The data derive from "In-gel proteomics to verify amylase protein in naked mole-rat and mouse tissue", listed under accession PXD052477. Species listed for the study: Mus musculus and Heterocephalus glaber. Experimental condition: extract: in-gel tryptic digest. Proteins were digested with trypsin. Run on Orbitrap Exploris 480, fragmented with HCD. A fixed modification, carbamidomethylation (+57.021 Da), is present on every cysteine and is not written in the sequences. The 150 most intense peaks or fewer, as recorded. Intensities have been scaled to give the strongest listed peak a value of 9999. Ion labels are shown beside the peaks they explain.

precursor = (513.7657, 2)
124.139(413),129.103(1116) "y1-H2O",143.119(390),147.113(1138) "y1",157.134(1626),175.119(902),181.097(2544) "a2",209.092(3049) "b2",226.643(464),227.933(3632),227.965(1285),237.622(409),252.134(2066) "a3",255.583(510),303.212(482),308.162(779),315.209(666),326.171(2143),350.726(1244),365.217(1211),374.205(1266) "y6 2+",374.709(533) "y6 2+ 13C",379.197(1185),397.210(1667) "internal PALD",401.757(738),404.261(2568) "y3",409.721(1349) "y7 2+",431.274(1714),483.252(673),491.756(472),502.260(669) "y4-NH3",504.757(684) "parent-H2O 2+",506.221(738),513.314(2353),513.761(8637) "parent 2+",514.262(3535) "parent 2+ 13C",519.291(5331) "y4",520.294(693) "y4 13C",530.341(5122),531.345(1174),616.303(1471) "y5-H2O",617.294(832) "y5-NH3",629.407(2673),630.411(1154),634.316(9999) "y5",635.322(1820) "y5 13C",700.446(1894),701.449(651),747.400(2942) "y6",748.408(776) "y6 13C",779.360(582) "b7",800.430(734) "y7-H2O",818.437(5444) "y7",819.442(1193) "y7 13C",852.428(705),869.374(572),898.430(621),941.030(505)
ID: (pyro)-QPALDDRTK
Conf.: 99%
PTMs: cyclisation to pyroglutamate on the N-terminus; Elemental formula: C43H71N13O16; Mass error: +2.6 ppm; Observed mass: 1025.517 Da; Residues whose order the peaks leave open: Q1-P2